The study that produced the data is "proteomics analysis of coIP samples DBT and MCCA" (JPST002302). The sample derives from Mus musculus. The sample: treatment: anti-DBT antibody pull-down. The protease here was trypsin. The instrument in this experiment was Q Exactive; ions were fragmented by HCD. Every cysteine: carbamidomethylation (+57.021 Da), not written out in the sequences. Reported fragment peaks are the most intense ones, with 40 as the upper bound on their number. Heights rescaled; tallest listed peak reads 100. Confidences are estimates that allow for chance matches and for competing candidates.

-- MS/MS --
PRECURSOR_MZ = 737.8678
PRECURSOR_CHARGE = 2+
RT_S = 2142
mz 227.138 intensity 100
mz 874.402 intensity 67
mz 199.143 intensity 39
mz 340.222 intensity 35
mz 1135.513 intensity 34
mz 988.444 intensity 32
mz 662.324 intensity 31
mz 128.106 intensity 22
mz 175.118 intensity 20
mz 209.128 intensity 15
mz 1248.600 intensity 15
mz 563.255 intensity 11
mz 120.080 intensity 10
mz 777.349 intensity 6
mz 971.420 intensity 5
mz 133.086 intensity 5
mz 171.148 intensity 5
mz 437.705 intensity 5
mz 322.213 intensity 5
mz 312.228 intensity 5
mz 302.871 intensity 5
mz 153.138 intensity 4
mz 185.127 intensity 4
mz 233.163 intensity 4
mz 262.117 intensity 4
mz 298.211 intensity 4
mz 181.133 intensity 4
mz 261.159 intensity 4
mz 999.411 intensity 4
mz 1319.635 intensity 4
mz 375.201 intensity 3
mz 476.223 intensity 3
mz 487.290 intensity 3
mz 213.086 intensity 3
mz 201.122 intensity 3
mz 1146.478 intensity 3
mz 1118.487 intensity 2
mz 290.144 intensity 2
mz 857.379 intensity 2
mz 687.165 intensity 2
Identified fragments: y(1)+ +R = 175.12; y(2)+ +D = 290.14; y(3)+ +W = 476.22; y(4)+ +S = 563.26; y(5)+ +V = 662.32; y(6)+ +D = 777.35; y(7)+ +P = 874.40; y(7)++ = 437.71; y(8)+ +N = 988.44; y(9)+ +F = 1135.51; y(10)+ +L = 1248.60; y(11)+ +A = 1319.64; b(2)+ +(ac)-LA = 227.14; b(3)+ +L = 340.22; b(4)+ +F = 487.29; y(7)-NH3+ = 857.38; y(8)-NH3+ = 971.42; y(9)-NH3+ = 1118.49; b(2)-H2O+ = 209.13; b(3)-H2O+ = 322.21; a(1)+ = 128.11; a(2)+ = 199.14; a(3)+ = 312.23; AL internal = 185.13; PD internal = 213.09; LF-CO internal = 233.16; LF internal = 261.16; FN internal = 262.12; LFN internal = 375.20; imm(F) = 120.08
Peptide call: (ac)-LALFNPDVSWDR (probable, 85%)
Modifications: acetylation on the N-terminus | Molecular formula: C68H99N17O20 | Calculated monoisotopic mass: 1473.7252 Da | Mass error: -2.8 ppm | Backbone bonds with an ion: 11 of 11 | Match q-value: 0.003 | Protein: Cytochrome c oxidase subunit NDUFA4 (Ndufa4, Q62425) | Residues whose order the peaks leave open: none